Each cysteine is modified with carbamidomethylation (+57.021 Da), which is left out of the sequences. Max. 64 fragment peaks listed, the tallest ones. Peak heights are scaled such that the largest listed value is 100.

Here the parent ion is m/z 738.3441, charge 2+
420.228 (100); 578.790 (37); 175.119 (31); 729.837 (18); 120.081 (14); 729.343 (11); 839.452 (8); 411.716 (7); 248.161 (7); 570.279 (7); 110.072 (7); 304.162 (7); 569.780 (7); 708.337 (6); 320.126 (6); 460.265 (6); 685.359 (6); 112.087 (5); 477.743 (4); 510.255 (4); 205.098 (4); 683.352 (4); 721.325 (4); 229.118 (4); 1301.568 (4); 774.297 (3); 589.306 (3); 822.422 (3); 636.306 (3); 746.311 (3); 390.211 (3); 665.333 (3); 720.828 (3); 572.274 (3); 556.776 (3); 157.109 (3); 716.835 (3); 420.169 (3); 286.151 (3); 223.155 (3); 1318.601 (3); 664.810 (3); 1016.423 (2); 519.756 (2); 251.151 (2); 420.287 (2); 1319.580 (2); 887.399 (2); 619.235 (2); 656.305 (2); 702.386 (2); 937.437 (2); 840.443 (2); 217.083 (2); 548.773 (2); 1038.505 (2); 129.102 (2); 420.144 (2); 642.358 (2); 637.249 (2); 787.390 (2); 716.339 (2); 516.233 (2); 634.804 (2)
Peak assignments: y1 at 175.12 | y2 at 304.16 | y3 at 460.27 | y4 at 589.31 | y5 at 702.39 | y6 at 839.45 | y6 2+ at 420.23 | y7 2+ at 477.74 | y9 2+ at 578.79 | y10 2+ at 636.31 | y11 2+ at 664.81 | b2 at 205.10 | b3 at 320.13 | b6 at 637.25 | b7 at 774.30 | b8 at 887.40 | b9 at 1016.42 | b11 at 1301.57 | y1-H2O at 157.11 | y2-H2O at 286.15 | y4-NH3 at 572.27 | y5-NH3 at 685.36 | y6-NH3 at 822.42 | y6-NH3 2+ at 411.72 | y7-NH3 at 937.44 | y8-NH3 at 1038.51 | y8-NH3 2+ at 519.76 | y9-H2O 2+ at 569.78 | y9-NH3 2+ at 570.28 | y11-NH3 2+ at 656.31 | b6-H2O at 619.24 | a7 at 746.31 | precursor-H2O 2+ at 729.34 | precursor-NH3 2+ at 729.84 | int(DT) at 217.08 | int(HI-CO) at 223.16 | int(HI) at 251.15 | imm(H) at 110.07 | imm(R-NH3) at 112.09 | imm(F) at 120.08
Putative IDs:
1. FGDTTDHIERER (firm, 99%)
Chemical formula: C61H94N20O23
Error: -4.3 ppm
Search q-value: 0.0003
Species: Salmo salar
Precursor neutral mass: 1474.674 Da
Stretches of unproven order: none

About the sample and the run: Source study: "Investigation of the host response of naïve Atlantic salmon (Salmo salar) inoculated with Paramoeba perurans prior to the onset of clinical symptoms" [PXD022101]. organism=Salmo salar. The sample: material: blood serum. The protease used was trypsin. Instrument: Q Exactive; fragmentation: HCD.